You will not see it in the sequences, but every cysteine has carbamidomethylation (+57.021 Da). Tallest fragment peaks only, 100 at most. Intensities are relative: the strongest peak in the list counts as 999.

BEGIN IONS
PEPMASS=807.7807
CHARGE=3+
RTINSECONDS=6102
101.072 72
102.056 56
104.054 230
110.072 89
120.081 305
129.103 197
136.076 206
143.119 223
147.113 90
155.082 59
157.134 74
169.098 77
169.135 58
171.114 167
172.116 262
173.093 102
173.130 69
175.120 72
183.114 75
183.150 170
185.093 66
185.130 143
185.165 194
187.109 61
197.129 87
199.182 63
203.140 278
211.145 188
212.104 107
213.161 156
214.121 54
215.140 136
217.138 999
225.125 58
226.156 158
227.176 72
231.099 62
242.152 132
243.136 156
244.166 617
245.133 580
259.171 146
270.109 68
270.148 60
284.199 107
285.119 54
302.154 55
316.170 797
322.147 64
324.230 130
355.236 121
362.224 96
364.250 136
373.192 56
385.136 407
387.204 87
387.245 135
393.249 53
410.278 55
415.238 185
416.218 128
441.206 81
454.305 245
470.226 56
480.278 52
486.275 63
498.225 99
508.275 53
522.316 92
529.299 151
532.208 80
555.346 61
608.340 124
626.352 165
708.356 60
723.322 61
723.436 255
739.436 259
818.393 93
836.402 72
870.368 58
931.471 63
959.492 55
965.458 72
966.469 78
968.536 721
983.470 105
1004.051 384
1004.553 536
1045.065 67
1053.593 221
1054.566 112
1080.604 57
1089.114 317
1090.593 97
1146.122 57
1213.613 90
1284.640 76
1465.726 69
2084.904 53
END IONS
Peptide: MLAVAPNLFRVDELEPATPLPK
Confidence: probable, 90%
Chemical formula: C111H181N27O31S
Monoisotopic mass: 2420.3138 Da
Bonds covered: 9 of 21
Source protein: NADH dehydrogenase [ubiquinone] iron-sulfur protein 1, mitochondrial (AXG93_2423s1290, A0A176VNQ2)
Location: 727-748
Neutral mass: 2420.320 Da
Residues the ladder does not order: M1-L2, P6-E15, P16-A17, P19-L20
Fragment assignments: 147.113 (y1); 244.166 (y2); 454.305 (y4); 555.346 (y5); 723.436 (y7); 362.224 (y7(2+)); 968.536 (y17(2+)); 1004.051 (y18(2+)); 1053.593 (y19(2+)); 1089.114 (y20(2+)); 245.133 (b2); 316.170 (b3); 415.238 (b4); 486.275 (b5); 129.103 (y1-18); 226.156 (y2-18); 1045.065 (y19-17(2+)); 1080.604 (y20-17(2+)); 217.138 (a2); 387.245 (a4); 143.119 (internal AV-28); 155.082 (internal AT-18); 157.134 (internal LA-28); 169.098 (internal AP); 171.114 (internal AV); 173.093 (internal AT); 183.150 (internal PL-28); 185.130 (internal LA); 211.145 (internal PL); 212.104 (internal PN); 215.140 (internal EL-28); 225.125 (internal EL-18); 242.152 (internal AVA); 243.136 (internal EL); 270.148 (internal PAT); 284.199 (internal LAV); 355.236 (internal LAVA); 102.056 (immonium E); 104.054 (immonium M); 120.081 (immonium F); 1004.553 (y18(2+) M+1)

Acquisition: The sample material stems from Marchantia polymorpha. enzyme=trypsin. The mass spectrometer used was Q Exactive, with HCD as the fragmentation method.